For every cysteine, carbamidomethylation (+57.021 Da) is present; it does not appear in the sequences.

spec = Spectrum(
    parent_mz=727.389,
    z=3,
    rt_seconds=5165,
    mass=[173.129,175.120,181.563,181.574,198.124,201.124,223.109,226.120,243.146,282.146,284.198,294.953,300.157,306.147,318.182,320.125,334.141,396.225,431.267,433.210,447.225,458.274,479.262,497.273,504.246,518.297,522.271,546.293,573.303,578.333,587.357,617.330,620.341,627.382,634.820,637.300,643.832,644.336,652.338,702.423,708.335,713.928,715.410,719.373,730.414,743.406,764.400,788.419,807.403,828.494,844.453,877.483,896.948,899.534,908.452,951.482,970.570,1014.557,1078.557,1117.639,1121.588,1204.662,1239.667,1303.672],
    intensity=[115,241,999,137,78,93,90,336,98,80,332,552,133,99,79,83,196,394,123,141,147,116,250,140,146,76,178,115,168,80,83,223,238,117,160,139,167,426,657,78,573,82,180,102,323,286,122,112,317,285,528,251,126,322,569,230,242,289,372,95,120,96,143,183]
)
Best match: LK(ac)FDALFPQK(ac)TVADTVM(ox)R
Certainty: 0.90
Modified residues: acetylation on K2, acetylation on K10 and oxidation on M17
Bonds covered: 13 of 17
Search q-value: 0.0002
Protein match: Asparagine synthetase [glutamine-hydrolyzing] 1 (ASN1, P49089)
Protein's organism: Saccharomyces cerevisiae
Order taken from the database: L1-K2, P8-Q9, T15-M17
Peak labels: 652.338 y11^2, 708.335 y6, 908.452 y8, 844.453 y8-CH4SO, 644.336 y6-CH4SO, 396.225 internal PQK(ac), 1078.557 y9, 284.198 b2, 730.414 b6, 807.403 y7, 1014.557 y9-CH4SO, 743.406 y7-CH4SO, 877.483 b7, 479.262 b8-NH3^2, 175.120 y1, 620.341 y11-CH4SO^2, 617.330 b5, 334.141 internal FDA, 1303.672 y11, 522.271 y4, 573.303 y5-CH4SO, 447.225 internal FDAL, 504.246 internal K(ac)FDA, 1239.667 y11-CH4SO, 433.210 internal K(ac)FD, 497.273 internal PQK(ac)T, 637.300 y5, 300.157 internal DAL, 431.267 b3, 458.274 y4-CH4SO, 546.293 b4, 702.423 a6, 518.297 a4

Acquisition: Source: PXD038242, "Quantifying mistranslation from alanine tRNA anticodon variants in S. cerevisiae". In terms of species, the sample is from Saccharomyces cerevisiae. Experimental condition: material: cells; medium: medium lacking leucine and uracil. Enzymatic digestion was performed using trypsin. Instrument and fragmentation method: Orbitrap Eclipse, HCD.